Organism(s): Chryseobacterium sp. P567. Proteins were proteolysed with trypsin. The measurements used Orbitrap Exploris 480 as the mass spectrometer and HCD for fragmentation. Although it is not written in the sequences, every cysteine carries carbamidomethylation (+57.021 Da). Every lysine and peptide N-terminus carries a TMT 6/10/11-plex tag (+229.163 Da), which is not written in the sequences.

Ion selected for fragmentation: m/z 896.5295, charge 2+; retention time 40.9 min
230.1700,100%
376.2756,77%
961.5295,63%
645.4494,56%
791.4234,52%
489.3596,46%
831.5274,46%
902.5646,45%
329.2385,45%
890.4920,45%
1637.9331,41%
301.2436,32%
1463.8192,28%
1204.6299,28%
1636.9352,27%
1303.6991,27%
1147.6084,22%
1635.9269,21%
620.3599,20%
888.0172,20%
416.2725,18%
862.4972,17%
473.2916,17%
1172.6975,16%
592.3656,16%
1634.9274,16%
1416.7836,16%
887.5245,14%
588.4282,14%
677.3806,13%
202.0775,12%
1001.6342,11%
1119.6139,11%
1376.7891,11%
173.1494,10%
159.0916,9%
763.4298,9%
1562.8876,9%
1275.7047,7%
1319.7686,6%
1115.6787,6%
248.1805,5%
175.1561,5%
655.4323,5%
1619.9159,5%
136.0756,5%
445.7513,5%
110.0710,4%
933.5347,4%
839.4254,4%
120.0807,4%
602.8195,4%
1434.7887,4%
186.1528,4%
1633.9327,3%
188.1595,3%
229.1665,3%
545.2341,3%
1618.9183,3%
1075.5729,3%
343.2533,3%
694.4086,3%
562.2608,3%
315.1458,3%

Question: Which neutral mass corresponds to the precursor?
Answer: Neutral mass = 2 × (m/z − 1.00728) = 1791.044 Da.

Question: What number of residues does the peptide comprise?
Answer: Number of residues: 13.

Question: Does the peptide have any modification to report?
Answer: The answer is no.

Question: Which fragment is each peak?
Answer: 120.08: immonium F, 159.09: immonium W, 230.17: cleaved tag, 301.24: a1, 315.15: internal AWG, 329.24: b1, 376.28: y1, 416.27: b2, 473.29: b3, 489.36: y2, 588.43: y3, 592.37: a4, 620.36: b4, 645.45: y4, 677.38: b5, 763.43: a6, 791.42: b6, 831.53: y5, 862.50: a7, 887.52: prec-H2O²⁺, 888.02: prec-NH3²⁺, 890.49: b7, 902.56: y6, 933.53: a8, 961.53: b8, 1001.63: y7, 1115.68: y8, 1119.61: a9, 1147.61: b9, 1172.70: y9, 1204.63: b10, 1275.70: a11, 1303.70: b11, 1319.77: y10, 1376.79: y11, 1416.78: b12, 1463.82: y12

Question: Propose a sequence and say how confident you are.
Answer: VSGFGNVAWGVIK (confidence 99%)

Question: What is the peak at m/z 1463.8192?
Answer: Ion: y12. m/z: 1463.8192. Corresponds to the last 12 residues (SGFGNVAWGVIK), charge 1+.

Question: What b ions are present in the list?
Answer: b1, b2, b3, b4, b5, b6, b7, b8, b9, b10, b11 and b12.

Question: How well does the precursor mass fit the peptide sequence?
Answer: The m/z should be 896.5297 in theory, so the error is -0.2 ppm.

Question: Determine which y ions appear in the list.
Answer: y1, y2, y3, y4, y5, y6, y7, y8, y9, y10, y11 and y12.